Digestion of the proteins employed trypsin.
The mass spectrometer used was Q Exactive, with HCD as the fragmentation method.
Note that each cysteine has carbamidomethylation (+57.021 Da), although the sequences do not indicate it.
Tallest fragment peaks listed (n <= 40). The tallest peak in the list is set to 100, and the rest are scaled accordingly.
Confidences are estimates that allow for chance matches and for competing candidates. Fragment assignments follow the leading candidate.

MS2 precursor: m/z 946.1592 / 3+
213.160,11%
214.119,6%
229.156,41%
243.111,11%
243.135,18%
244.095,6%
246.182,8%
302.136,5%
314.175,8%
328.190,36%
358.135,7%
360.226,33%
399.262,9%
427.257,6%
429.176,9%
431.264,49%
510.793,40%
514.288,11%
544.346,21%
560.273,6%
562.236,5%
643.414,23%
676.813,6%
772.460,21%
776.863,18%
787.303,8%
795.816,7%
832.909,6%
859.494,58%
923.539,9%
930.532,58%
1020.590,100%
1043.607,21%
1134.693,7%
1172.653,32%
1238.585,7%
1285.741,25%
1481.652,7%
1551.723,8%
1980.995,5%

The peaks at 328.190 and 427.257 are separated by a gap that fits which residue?
Observed 99.067, residue mass 99.068, matched to valine (V).

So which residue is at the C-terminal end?
Lysine, symbol K.

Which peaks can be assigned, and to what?
246.182 = y2; 360.226 = y3; 431.264 = y4; 544.346 = y5; 643.414 = y6; 772.460 = y7; 859.494 = y8; 930.532 = y9; 1043.607 = y10; 1172.653 = y11; 1285.741 = y12; 213.160 = b2; 328.190 = b3; 427.257 = b4; 514.288 = b5; 1238.585 = b12; 1551.723 = b15; 229.156 = y2-NH3; 399.262 = a4; 214.119 = internal-NV; 243.111 = internal-NQ; 243.135 = internal-IE; 244.095 = internal-EN; 302.136 = internal-DVS; 358.135 = internal-GGEN

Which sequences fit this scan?
LVDVSYGGENGFNQAIELASEVLANVK
Estimated probability: 99%

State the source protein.
Eukaryotic peptide chain release factor subunit 1 (NEMVEDRAFT_v1g185421, A7S428), residues 254 to 280.

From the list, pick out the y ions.
y2, y3, y4, y5, y6, y7, y8, y9, y10, y11 and y12.

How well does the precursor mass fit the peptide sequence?
With a calculated m/z of 946.1503, the error comes to +9.4 ppm.